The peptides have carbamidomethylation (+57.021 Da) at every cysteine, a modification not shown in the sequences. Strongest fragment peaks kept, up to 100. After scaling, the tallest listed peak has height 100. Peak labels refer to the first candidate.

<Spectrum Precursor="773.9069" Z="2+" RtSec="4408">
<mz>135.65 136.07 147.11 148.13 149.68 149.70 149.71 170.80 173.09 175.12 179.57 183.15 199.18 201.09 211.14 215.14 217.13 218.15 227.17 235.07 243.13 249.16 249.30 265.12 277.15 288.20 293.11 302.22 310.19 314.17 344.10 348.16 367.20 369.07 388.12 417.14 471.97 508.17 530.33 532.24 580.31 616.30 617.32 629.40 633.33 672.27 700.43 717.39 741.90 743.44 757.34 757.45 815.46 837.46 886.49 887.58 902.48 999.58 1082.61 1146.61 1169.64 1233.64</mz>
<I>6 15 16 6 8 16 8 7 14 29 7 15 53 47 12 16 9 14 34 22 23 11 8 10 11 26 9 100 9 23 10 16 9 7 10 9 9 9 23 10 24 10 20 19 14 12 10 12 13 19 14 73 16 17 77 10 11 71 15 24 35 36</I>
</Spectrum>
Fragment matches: none made
Call: no reliable match
Neutral mass: 1545.799 Da

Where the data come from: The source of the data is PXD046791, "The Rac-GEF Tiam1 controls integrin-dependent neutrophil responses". The sample analysed here came from Mus musculus. The proteins were cleaved with trypsin. The instrument was Orbitrap Fusion Lumos, and the fragmentation method was HCD.